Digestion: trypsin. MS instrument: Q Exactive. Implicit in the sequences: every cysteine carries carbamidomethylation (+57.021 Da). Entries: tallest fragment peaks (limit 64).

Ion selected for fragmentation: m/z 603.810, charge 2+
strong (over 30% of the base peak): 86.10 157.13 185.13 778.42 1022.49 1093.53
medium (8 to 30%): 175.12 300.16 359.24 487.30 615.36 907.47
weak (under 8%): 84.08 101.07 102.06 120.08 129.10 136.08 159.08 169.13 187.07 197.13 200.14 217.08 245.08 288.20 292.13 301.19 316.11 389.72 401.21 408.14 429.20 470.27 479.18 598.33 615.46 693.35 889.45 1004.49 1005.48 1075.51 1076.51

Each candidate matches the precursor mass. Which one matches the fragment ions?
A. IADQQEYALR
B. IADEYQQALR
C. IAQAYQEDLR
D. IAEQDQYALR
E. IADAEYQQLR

B.

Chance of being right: 99%
Fragment matches: 86.10 (imm. L/I); 101.07 (imm. Q); 102.06 (imm. E); 136.08 (imm. Y); 157.13 (a2); 159.08 (internal-AD-CO); 175.12 (y1); 185.13 (b2); 187.07 (internal-AD); 217.08 (internal-DE-CO); 245.08 (internal-DE); 288.20 (y2); 292.13 (internal-YQ); 300.16 (b3); 316.11 (internal-ADE); 359.24 (y3); 389.72 (y6(2+)); 401.21 (a4); 408.14 (internal-DEY); 429.20 (b4); 470.27 (y4-NH3); 479.18 (internal-ADEY); 487.30 (y4); 598.33 (y5-NH3); 615.36 (y5); 778.42 (y6); 889.45 (y7-H2O); 907.47 (y7); 1004.49 (y8-H2O); 1022.49 (y8); 1075.51 (y9-H2O); 1076.51 (y9-NH3); 1093.53 (y9)